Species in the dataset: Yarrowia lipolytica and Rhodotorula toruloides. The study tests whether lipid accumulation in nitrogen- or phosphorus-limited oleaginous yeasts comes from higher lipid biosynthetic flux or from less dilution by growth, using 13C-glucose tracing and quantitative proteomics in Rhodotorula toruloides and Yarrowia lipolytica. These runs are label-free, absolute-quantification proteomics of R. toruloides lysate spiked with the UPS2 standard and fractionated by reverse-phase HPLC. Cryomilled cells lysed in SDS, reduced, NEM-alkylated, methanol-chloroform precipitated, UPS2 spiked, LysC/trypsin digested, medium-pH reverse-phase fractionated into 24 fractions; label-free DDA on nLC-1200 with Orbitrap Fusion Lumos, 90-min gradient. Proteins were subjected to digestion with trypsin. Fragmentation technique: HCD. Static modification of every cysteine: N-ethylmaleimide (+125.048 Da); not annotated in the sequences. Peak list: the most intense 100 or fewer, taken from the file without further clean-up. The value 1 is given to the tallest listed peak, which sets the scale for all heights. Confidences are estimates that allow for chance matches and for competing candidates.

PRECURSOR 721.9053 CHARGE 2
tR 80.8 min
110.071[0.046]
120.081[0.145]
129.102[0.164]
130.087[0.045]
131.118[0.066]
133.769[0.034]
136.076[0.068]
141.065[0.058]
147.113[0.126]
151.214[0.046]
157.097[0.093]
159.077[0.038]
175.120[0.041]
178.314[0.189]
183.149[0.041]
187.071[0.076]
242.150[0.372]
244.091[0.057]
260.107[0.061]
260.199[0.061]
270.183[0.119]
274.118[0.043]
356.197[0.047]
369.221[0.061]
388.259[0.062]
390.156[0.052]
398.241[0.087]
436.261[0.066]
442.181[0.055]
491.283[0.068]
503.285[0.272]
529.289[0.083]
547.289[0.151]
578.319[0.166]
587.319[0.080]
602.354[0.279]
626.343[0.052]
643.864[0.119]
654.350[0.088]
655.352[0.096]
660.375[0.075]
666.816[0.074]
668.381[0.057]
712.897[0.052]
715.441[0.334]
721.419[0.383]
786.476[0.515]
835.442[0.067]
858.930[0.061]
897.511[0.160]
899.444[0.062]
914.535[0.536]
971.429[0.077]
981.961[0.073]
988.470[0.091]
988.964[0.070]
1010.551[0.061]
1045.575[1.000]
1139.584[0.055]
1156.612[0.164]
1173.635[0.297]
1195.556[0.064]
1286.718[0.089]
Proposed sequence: GVLQMQALVDQLK
Conf.: 99%
Modifications: none; Calculated monoisotopic mass: 1441.7963 Da; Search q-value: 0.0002; Neutral mass: 1441.796 Da
Marked peaks: 129.102 a(2); 130.087 y(1)-NH3; 147.113 y(1); 157.097 b(2); 242.150 int. LQ; 260.107 int. QM; 260.199 y(2); 270.183 b(3); 388.259 y(3); 398.241 b(4); 503.285 y(4); 578.319 y(10)-H2O(2+); 587.319 y(10)(2+); 602.354 y(5); 643.864 y(11)(2+); 712.897 p-H2O(2+); 715.441 y(6); 786.476 y(7); 897.511 y(8)-NH3; 914.535 y(8); 1045.575 y(9); 1156.612 y(10)-NH3; 1173.635 y(10); 1286.718 y(11)